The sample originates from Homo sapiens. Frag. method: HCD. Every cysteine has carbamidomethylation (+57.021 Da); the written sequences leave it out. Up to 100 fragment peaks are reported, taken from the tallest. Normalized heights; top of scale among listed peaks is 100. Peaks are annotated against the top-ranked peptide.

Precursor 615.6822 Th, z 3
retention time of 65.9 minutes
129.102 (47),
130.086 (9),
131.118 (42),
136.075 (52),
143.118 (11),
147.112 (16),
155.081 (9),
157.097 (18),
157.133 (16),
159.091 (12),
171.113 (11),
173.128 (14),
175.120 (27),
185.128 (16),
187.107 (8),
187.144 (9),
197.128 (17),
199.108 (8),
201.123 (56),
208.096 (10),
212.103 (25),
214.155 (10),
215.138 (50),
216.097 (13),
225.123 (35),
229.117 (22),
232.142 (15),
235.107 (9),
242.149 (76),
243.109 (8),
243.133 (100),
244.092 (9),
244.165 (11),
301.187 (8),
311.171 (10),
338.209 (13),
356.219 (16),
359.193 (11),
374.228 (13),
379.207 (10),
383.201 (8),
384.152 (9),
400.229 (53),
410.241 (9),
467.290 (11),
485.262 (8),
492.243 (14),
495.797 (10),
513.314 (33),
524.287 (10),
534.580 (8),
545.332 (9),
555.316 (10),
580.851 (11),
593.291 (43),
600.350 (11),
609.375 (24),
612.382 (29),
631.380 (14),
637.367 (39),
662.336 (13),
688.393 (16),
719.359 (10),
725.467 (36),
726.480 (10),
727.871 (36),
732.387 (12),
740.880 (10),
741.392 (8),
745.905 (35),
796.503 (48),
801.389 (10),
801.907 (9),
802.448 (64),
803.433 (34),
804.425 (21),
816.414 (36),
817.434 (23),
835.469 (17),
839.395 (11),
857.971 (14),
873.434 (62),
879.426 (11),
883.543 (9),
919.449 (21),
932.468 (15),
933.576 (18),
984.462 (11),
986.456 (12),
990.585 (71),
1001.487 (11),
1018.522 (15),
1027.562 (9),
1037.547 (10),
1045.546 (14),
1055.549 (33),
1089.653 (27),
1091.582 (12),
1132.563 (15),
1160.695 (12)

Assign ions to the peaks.
175.12 y1 +R
232.14 y2 +G
400.23 y4 +PA
513.31 y5 +L
612.38 y6 +V
725.47 y7 +L
796.50 y8 +A
933.58 y9 +H
467.29 y9^2+
990.59 y10 +G
495.80 y10^2+
1089.65 y11 +V
545.33 y11^2+
1160.70 y12 +A
580.85 y12^2+
631.38 y13^2+ +T
688.39 y14^2+ +N
745.91 y15^2+ +N(deam)
802.45 y16^2+ +I
242.15 b2 +LQ
383.20 y4-NH3
857.97 y17-NH3^2+
225.12 b2-NH3
338.21 b3-NH3
214.16 a2
379.21 GHAL internal

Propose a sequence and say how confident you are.
- LQIN(deam)NTAVGHALVLPAGR, 90%
- LQINN(deam)TAVGHALVLPAGR, 5%

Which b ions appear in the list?
b2.

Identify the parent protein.
Collagen alpha-3(VI) chain (COL6A3, P12111), residues 2555 to 2572.